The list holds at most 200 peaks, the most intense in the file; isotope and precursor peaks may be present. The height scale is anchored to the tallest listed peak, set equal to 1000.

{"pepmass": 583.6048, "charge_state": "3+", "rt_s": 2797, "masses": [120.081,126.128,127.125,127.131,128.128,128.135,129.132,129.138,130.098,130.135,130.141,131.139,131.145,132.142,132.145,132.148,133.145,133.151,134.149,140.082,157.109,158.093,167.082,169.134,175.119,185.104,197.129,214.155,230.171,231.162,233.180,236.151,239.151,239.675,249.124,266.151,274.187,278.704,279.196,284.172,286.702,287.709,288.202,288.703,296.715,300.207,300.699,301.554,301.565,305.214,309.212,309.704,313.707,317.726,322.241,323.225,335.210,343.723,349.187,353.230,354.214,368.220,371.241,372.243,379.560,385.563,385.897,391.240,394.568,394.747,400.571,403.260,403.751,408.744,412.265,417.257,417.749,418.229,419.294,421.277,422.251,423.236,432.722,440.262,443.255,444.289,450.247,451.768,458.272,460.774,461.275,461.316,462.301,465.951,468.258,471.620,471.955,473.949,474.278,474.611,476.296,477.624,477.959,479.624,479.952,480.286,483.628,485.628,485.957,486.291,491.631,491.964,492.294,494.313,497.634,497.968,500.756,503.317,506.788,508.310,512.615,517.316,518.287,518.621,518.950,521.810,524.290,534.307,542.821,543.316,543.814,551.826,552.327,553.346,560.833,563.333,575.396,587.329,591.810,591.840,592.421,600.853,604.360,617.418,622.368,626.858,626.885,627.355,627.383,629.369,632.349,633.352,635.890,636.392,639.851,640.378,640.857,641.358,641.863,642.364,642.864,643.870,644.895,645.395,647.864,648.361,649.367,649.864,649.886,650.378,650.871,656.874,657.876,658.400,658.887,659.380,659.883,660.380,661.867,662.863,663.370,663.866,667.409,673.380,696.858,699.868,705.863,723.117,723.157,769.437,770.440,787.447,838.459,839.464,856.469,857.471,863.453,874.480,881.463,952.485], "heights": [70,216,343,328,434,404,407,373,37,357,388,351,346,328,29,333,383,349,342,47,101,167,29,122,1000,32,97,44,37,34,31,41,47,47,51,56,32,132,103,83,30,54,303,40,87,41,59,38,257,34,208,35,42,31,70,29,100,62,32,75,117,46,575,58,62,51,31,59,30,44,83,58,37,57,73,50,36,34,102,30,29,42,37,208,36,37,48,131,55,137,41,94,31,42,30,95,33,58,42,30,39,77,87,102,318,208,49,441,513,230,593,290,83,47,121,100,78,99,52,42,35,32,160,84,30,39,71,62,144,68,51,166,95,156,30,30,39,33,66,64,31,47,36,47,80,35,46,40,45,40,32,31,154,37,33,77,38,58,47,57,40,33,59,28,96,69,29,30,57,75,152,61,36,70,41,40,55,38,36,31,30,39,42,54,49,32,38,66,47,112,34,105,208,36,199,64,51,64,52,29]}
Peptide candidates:
#1 (tmtpro)-RRS(ph)FS(ph)IS(ph)PVR | almost certain
Modified residues: a TMTpro tag on the N-terminus, phosphorylation on S3, phosphorylation on S5 and phosphorylation on S7; Molecular formula: C60[13C]7H117N20[15N]2O26P3; Precursor error: +1.6 ppm; Matched intensity: 42%; Backbone bonds with an ion: 5 of 9; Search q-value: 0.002; From protein: Protein SON (Son, Q9QX47); Residues: 2025-2034; Protein's organism: Mus musculus; Residues the ladder does not order: S3-S7
Ion assignments: 175.12 = y1; 274.19 = y2; 371.24 = y3; 461.32 = b1; 231.16 = b1++; 617.42 = b2; 309.21 = b2++; 157.11 = y1-H2O; 158.09 = y1-NH3; 353.23 = y3-H2O; 354.21 = y3-NH3; 440.26 = y4-H3PO4; 553.35 = y5-H3PO4; 300.21 = b2-H2O++; 300.70 = b2-NH3++; 343.72 = b3-H3PO4++; 417.26 = b4-H3PO4++; 500.76 = b5-H3PO4++; 120.08 = imm(F); 305.21 = cleaved tag; 126.13 = reporter; 127.13 = reporter; 127.13 = reporter; 128.13 = reporter; 128.14 = reporter; 129.13 = reporter; 129.14 = reporter; 130.14 = reporter; 130.14 = reporter; 131.14 = reporter; 131.15 = reporter; 132.14 = reporter; 132.15 = reporter; 132.15 = reporter; 133.15 = reporter; 133.15 = reporter; 134.15 = reporter; 372.24 = y3 isotope

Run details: The sample is from Mus musculus. Sample conditions: material: brain. Digestion was done with trypsin. The measurements used Q Exactive HF as the mass spectrometer and HCD for fragmentation.